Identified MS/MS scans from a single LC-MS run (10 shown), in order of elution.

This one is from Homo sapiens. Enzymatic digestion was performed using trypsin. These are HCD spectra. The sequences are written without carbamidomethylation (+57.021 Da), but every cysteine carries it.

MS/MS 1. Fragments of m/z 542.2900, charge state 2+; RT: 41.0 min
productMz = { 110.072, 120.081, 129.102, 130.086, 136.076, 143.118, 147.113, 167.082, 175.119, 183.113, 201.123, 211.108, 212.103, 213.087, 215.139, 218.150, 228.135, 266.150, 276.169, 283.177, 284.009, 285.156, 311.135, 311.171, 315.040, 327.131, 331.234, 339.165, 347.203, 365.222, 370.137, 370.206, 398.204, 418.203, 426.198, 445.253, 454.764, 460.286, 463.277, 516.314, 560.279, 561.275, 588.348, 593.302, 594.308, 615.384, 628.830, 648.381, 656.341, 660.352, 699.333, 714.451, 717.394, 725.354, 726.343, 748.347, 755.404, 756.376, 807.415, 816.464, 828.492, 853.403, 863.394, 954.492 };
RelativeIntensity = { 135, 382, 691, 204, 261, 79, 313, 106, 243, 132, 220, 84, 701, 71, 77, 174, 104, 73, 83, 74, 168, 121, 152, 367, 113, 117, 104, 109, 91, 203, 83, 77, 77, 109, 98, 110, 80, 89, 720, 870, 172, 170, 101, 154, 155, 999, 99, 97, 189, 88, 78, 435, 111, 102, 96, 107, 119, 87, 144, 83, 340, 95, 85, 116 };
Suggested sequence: [Carbamyl]-DPNVVGQLAK [0.90]
Modified residues: carbamylation on the N-terminus
Theoretical neutral mass: 1082.5720 Da
Assignments: 129.102 y1-H2O; 130.086 y1-NH3; 147.113 y1; 201.123 y2-NH3; 218.150 y2; 285.156 int VGQ; 311.171 int PNV; 331.234 y3; 370.137 b3; 370.206 int NVVG; 454.764 y9-NH3++; 463.277 y9++; 516.314 y5; 615.384 y6; 714.451 y7; 828.492 y8

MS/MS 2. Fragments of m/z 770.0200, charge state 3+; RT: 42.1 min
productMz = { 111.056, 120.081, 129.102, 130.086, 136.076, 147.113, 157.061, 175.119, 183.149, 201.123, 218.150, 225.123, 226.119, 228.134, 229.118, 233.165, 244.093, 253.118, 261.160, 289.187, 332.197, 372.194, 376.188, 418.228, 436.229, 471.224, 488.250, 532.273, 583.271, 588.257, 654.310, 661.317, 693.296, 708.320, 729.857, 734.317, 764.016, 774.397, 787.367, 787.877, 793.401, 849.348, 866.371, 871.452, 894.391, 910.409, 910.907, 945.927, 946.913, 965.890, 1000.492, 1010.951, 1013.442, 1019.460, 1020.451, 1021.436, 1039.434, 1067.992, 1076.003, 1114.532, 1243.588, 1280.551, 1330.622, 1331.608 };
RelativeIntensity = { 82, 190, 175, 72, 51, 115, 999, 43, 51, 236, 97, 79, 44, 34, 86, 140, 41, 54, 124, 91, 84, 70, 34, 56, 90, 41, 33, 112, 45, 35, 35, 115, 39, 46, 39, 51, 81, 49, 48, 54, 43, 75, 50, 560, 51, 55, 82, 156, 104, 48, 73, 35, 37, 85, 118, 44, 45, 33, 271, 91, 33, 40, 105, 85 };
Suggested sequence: [Acetyl]-DIFAMDDKSENEPIENEAAK [0.90]
Modified residues: acetylation on the N-terminus
Theoretical neutral mass: 2307.0213 Da
Assignments: 120.081 Imm-F; 129.102 y1-H2O; 130.086 y1-NH3; 147.113 y1; 201.123 y2-NH3; 218.150 y2; 233.165 int IF-CO; 244.093 int EN; 253.118 b2-H2O; 261.160 int IF; 289.187 y3; 332.197 int IFA; 418.228 y4; 436.229 y8++; 471.224 b4-H2O; 532.273 y5; 583.271 int PIENE; 654.310 int PIENEA; 661.317 y6; 729.857 y13++; 764.016 p-H2O+++; 774.397 y7; 787.367 y14++; 871.452 y8; 910.409 y16++; 910.907 y16++ isotope; 945.927 y17++; 1000.492 y9; 1010.951 y18-NH3++; 1019.460 y18++; 1076.003 y19++; 1114.532 y10; 1243.588 y11; 1330.622 y12

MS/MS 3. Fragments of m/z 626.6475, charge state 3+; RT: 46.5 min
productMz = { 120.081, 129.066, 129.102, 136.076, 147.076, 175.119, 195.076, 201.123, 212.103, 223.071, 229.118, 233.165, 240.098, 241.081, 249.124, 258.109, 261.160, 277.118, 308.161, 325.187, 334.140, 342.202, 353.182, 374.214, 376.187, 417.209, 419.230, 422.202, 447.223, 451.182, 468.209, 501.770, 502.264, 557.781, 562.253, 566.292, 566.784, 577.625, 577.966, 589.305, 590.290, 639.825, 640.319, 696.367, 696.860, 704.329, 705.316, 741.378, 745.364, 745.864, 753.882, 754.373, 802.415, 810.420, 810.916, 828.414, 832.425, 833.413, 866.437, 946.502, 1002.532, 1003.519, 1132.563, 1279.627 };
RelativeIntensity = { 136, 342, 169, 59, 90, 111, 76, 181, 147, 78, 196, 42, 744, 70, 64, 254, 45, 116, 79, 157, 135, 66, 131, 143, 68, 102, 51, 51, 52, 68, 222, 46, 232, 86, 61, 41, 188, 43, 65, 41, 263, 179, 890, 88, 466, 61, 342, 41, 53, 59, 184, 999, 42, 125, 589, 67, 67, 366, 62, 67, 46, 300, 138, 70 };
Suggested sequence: EQIDIFEGIKDSQ[Deamidated]AQR [0.95]
Modified residues: deamidation on Q13
Theoretical neutral mass: 1876.9167 Da
Assignments: 120.081 Imm-F; 175.119 y1; 201.123 int ID-CO; 229.118 int ID; 233.165 int IF-CO; 240.098 b2-H2O; 241.081 b2-NH3; 249.124 int FE-CO; 258.109 b2; 261.160 int IF; 277.118 int FE; 334.140 int FEG; 342.202 int IDI; 353.182 b3-H2O; 374.214 y3; 376.187 int DIF; 417.209 y7++; 447.223 int IFEG; 468.209 b4-H2O; 502.264 y9++; 557.781 y10-H2O++; 566.784 y10++; 590.290 y5; 640.319 y11++; 696.860 y12++; 705.316 y6; 745.364 y13-H2O++; 745.864 y13-NH3++; 754.373 y13++; 810.916 y14++; 833.413 y7; 866.437 y15-NH3++; 946.502 y8; 1003.519 y9; 1132.563 y10; 1279.627 y11

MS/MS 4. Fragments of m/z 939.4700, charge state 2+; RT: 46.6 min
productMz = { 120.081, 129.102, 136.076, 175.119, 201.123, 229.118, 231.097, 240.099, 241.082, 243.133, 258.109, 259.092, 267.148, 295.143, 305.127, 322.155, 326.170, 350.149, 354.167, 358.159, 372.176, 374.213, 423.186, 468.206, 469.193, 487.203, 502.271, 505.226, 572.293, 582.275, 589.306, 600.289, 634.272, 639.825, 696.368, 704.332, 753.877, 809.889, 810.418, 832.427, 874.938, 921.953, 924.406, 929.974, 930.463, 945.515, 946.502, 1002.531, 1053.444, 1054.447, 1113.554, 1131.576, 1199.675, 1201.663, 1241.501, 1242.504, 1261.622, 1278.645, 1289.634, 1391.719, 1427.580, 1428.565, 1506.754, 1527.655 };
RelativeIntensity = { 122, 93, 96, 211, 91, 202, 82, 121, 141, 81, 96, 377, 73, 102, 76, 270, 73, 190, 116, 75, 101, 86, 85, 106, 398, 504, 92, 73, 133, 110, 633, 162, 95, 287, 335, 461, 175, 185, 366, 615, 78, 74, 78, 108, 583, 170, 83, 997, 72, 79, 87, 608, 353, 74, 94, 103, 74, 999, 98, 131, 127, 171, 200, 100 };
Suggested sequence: EQ[Deamidated]IDIFEGIKDSQAQR [0.99]
Modified residues: deamidation on Q2
Theoretical neutral mass: 1876.9167 Da
Assignments: 120.081 Imm-F; 175.119 y1; 201.123 int ID-CO; 229.118 int ID; 231.097 a2; 241.082 b2-H2O; 243.133 int Q[Deamidated]I; 259.092 b2; 354.167 b3-H2O; 358.159 int Q[Deamidated]ID; 372.176 b3; 374.213 y3; 469.193 b4-H2O; 487.203 b4; 502.271 y4; 505.226 int DIFE; 572.293 a5; 582.275 b5-H2O; 589.306 y5; 600.289 b5; 639.825 y11++; 696.368 y12++; 704.332 y6; 753.877 y13++; 810.418 y14++; 832.427 y7; 874.938 y15++; 930.463 p-H2O++; 945.515 y8; 1002.531 y9; 1131.576 y10; 1261.622 y11-NH3; 1278.645 y11; 1289.634 b11; 1391.719 y12; 1506.754 y13

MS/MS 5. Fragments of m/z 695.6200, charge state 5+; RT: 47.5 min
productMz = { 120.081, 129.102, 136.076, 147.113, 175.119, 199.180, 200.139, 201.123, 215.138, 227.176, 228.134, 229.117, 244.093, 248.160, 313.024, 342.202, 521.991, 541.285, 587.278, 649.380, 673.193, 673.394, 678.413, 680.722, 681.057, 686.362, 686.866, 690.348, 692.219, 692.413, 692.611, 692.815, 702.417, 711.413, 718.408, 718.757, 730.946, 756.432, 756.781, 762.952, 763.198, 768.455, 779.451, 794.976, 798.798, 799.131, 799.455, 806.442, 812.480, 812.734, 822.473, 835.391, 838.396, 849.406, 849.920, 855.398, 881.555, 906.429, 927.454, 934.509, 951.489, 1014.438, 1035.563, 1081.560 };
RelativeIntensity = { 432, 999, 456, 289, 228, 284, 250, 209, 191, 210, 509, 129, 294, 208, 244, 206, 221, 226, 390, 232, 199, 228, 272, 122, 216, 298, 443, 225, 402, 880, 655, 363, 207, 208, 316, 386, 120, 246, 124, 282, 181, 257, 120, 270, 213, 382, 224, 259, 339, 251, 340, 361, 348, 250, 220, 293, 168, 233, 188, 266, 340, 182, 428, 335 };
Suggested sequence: LNAKEIVLKAQILAGGRGKGVFNSGLKGGVHLTK [0.90]
Modified residues: none
Theoretical neutral mass: 3473.0358 Da
Assignments: 120.081 Imm-F; 129.102 y1-H2O; 147.113 y1; 200.139 a2; 228.134 b2; 248.160 y2; 342.202 int EIV; 680.722 y21+++; 681.057 y21+++ isotope; 692.219 p-NH3^5; 711.413 y7; 718.408 y22+++; 768.455 b7; 798.798 y24+++; 799.131 y24+++ isotope; 812.480 y16-H2O++; 822.473 b24+++; 881.555 b8

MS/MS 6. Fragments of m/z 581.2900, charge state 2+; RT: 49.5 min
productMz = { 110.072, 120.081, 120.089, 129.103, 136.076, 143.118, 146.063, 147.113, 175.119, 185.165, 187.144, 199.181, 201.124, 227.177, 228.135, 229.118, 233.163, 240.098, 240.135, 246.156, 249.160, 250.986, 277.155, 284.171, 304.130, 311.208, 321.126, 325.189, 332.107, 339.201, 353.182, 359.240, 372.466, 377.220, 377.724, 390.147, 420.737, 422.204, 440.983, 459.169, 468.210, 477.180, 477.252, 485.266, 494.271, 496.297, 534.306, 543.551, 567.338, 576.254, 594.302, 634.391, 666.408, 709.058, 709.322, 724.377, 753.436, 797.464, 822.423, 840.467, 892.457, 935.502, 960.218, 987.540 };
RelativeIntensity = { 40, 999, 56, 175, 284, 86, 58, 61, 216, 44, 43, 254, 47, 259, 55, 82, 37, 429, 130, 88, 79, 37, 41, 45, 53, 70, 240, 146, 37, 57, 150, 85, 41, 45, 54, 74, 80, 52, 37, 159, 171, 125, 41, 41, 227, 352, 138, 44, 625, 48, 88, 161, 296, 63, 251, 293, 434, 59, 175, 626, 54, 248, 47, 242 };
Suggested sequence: [Carbamyl]-MFSSVAHLAR [0.90]
Modified residues: carbamylation on the N-terminus
Theoretical neutral mass: 1160.5761 Da
Assignments: 110.072 Imm-H; 120.081 Imm-F; 175.119 y1; 246.156 y2; 284.171 y5++; 325.189 y6-NH3++; 359.240 y3; 377.220 y7++; 420.737 y8++; 485.266 y9-H2O++; 494.271 y9++; 496.297 y4; 567.338 y5; 666.408 y6; 753.436 y7; 840.467 y8; 987.540 y9

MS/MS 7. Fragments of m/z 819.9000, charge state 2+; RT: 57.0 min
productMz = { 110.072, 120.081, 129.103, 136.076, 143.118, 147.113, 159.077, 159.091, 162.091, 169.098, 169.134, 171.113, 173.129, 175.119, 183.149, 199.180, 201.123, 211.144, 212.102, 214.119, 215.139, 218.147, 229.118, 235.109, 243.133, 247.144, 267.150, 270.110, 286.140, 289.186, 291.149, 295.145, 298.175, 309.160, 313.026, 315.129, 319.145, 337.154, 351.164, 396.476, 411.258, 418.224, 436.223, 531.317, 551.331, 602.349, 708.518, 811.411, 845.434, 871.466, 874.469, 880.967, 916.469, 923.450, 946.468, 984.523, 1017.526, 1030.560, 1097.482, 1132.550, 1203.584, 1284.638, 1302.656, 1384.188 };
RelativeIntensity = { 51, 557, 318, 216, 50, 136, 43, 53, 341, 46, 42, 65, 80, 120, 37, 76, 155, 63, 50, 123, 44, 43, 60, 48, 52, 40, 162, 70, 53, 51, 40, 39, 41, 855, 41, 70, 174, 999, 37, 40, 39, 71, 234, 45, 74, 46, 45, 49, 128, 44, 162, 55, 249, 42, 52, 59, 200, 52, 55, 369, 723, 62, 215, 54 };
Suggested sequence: [Acetyl]-FFVADTANEALEAAK [0.90]
Modified residues: acetylation on the N-terminus
Theoretical neutral mass: 1637.7937 Da
Assignments: 120.081 Imm-F; 129.103 y1-H2O; 143.118 int VA-CO; 147.113 y1; 162.091 a1; 171.113 int VA; 201.123 y2-NH3; 215.139 int LE-CO; 218.147 y2; 243.133 int LE; 247.144 int FV; 286.140 int VAD; 289.186 y3; 309.160 a2; 315.129 int ANE; 319.145 b2-H2O; 337.154 b2; 418.224 y4; 436.223 b3; 531.317 y5; 602.349 y6; 845.434 y8; 916.469 y9; 1017.526 y10; 1132.550 y11; 1203.584 y12; 1284.638 y13-H2O; 1302.656 y13

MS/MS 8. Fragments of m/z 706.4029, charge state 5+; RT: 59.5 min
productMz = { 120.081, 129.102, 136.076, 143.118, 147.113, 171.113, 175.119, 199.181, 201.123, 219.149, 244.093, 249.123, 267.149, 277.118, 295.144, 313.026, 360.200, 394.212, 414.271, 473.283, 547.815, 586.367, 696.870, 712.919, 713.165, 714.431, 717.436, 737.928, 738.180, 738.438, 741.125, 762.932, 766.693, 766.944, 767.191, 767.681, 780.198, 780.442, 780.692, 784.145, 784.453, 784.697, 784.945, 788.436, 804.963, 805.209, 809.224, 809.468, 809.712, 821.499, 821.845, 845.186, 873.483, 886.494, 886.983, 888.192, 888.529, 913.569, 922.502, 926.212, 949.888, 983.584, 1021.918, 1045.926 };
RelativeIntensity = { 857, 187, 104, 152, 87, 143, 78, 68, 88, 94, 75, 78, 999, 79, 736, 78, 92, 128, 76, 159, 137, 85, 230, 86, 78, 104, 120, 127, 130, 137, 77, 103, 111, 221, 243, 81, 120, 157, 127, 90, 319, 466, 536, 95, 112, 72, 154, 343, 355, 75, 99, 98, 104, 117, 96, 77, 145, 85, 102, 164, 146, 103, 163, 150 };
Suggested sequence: FFVADTANEALEAAKRLNAKEIVLKAQILAGGR [0.90]
Modified residues: none
Theoretical neutral mass: 3526.9624 Da
Assignments: 120.081 Imm-F; 175.119 y1; 267.149 a2; 295.144 b2; 360.200 y4; 394.212 b3; 473.283 y5; 586.367 y6; 714.431 y7; 821.499 y23+++; 845.186 y24+++; 888.192 y25+++; 888.529 y25+++ isotope; 913.569 y9; 926.212 y26+++; 949.888 y27+++; 983.584 y28+++; 1021.918 y29+++

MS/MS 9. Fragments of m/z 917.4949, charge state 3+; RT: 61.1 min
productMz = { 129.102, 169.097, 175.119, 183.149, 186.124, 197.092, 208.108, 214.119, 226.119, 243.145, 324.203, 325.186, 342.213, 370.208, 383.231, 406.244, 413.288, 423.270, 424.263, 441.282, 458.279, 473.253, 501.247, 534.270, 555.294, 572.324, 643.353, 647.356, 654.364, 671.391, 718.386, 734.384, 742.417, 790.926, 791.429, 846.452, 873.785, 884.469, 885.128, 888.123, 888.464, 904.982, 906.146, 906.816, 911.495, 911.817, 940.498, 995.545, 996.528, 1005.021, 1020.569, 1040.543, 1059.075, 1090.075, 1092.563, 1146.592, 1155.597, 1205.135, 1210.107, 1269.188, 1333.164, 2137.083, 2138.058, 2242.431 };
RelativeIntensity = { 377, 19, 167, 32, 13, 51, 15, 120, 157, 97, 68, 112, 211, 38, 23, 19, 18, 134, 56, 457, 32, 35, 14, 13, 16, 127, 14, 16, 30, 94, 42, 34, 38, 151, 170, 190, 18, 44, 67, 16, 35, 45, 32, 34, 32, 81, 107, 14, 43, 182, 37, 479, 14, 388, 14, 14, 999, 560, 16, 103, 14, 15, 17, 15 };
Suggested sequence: VNKVMVAEALDISRETYLAILMDR [0.98]
Modified residues: none
Theoretical neutral mass: 2749.4507 Da
Assignments: 175.119 y1; 186.124 a2; 197.092 b2-NH3; 214.119 b2; 243.145 int NK; 324.203 b3-H2O; 325.186 b3-NH3; 342.213 b3; 413.288 a4; 423.270 b4-H2O; 441.282 b4; 458.279 int KVMV; 473.253 int NKVM; 534.270 y4; 555.294 b5-NH3; 572.324 b5; 647.356 y5; 654.364 b6-NH3; 671.391 b6; 718.386 y6; 734.384 y12++; 790.926 y13++; 791.429 y13++ isotope; 846.452 y22+++; 884.469 y23+++; 904.982 y15++; 911.495 p-H2O+++; 911.817 p-NH3+++; 940.498 y16++; 1005.021 y17++; 1040.543 y18++; 1090.075 y19++; 1146.592 y20-H2O++; 1155.597 y20++; 1205.135 y21++; 1269.188 y22++

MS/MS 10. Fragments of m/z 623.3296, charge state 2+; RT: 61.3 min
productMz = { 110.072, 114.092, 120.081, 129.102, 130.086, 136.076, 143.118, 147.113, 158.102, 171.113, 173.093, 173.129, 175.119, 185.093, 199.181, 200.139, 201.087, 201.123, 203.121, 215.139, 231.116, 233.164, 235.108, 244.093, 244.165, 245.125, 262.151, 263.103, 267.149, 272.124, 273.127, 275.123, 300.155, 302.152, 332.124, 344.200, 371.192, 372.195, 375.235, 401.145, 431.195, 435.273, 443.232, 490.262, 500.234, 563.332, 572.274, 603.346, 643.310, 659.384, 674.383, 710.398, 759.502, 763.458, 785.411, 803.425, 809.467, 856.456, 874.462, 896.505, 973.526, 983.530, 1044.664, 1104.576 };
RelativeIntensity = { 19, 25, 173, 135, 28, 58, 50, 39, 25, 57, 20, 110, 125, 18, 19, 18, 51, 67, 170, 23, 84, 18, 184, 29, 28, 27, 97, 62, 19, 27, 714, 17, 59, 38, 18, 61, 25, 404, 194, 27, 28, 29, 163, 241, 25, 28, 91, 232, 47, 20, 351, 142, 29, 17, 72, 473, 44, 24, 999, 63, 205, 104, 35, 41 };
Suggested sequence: [Acetyl]-VMVAEALDISR [0.99]
Modified residues: acetylation on the N-terminus
Theoretical neutral mass: 1244.6435 Da
Assignments: 114.092 a1; 143.118 int VA-CO; 171.113 int VA; 173.093 int AE-CO; 173.129 int IS-CO; 175.119 y1; 201.087 int AE; 201.123 int IS; 203.121 int MV-CO; 231.116 int MV; 245.125 y2-NH3; 262.151 y2; 272.124 int AEA; 273.127 b2; 300.155 int VAE; 302.152 int MVA; 344.200 a3; 371.192 int VAEA; 372.195 b3; 375.235 y3; 431.195 int MVAE; 443.232 b4; 490.262 y4; 572.274 b5; 603.346 y5; 643.310 b6; 674.383 y6; 785.411 y7-H2O; 803.425 y7; 856.456 y8-H2O; 874.462 y8; 973.526 y9; 1104.576 y10